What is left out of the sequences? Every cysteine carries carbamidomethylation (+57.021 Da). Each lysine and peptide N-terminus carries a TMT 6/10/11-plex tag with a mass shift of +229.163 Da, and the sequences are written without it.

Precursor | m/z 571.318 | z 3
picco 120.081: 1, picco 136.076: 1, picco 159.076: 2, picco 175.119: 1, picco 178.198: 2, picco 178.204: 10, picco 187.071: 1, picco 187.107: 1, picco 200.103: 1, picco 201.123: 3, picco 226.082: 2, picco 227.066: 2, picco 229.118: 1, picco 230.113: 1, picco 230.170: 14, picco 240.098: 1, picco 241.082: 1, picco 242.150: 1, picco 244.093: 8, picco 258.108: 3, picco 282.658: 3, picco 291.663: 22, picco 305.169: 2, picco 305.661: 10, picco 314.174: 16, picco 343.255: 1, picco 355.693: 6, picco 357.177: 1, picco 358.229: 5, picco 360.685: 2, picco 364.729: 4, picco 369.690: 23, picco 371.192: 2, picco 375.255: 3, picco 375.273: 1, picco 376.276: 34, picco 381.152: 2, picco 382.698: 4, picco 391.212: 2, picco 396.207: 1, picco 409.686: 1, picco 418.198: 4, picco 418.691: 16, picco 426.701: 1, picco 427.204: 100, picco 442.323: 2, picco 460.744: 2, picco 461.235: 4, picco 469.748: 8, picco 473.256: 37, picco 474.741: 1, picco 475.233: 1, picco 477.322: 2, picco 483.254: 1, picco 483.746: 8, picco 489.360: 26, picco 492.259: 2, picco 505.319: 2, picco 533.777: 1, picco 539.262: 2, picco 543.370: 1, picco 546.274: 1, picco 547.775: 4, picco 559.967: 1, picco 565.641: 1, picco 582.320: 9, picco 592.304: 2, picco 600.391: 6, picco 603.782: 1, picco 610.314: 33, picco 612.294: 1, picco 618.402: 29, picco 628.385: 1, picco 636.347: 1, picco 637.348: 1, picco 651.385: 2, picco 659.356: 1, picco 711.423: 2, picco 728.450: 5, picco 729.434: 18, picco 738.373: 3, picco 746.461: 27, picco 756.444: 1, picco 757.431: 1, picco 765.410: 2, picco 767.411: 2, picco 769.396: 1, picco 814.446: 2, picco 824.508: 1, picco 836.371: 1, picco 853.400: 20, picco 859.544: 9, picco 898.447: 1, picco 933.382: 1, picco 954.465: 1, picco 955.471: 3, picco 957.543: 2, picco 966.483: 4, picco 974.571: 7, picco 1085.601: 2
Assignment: QDHQDIQELK
Reliability: firm
Modified residues: only the fixed ones
Chemical formula: C68[13C]8H124N18[15N]2O24
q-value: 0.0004
Protein match: Folylpolyglutamate synthase, mitochondrial (Fpgs, P48760)
Organism: Mus musculus
Stretches of unproven order: none
Assigned peaks: [(201.12, "int. DI-CO"), (229.12, "int. DI"), (230.11, "int. QE-CO"), (230.17, "tag ion"), (240.10, "int. QE-H2O"), (242.15, "int. IQ"), (244.09, "int. QD"), (258.11, "int. QE"), (305.66, "b3²⁺"), (357.18, "int. QDI"), (358.23, "b1"), (360.69, "b4-H2O²⁺"), (364.73, "y4-H2O²⁺"), (369.69, "b4²⁺"), (371.19, "int. IQE"), (376.28, "y1"), (381.15, "int. DHQ"), (418.20, "b5-H2O²⁺"), (418.69, "b5-NH3²⁺"), (427.20, "b5²⁺"), (473.26, "b2"), (474.74, "b6-H2O²⁺"), (475.23, "b6-NH3²⁺"), (483.75, "b6²⁺"), (489.36, "y2"), (539.26, "b7-NH3²⁺"), (547.78, "b7²⁺"), (565.64, "parent-NH3³⁺"), (582.32, "a3"), (592.30, "b3-H2O"), (600.39, "y3-H2O"), (603.78, "b8-NH3²⁺"), (610.31, "b3"), (612.29, "b8²⁺"), (618.40, "y3"), (728.45, "y4-H2O"), (729.43, "y4-NH3"), (738.37, "b4"), (746.46, "y4"), (836.37, "b5-NH3"), (853.40, "b5"), (859.54, "y5"), (957.54, "y6-NH3"), (966.48, "b6"), (974.57, "y6"), (1085.60, "y7-NH3")]

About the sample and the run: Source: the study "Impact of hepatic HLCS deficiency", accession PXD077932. Species sampled: Mus musculus. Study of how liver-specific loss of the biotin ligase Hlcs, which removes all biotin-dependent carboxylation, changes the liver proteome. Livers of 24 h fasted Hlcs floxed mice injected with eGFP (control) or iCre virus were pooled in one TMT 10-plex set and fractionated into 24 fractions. Experimental condition: run type: fraction series; material: liver; genotype: Hlcs floxed; time: 24 h fasted; tmt mix: eGFP-injected control and iCre-injected Hlcs liver knockout; fraction: 21. The enzyme used for digestion was trypsin. How were the spectra acquired? On Orbitrap Fusion Lumos, using HCD.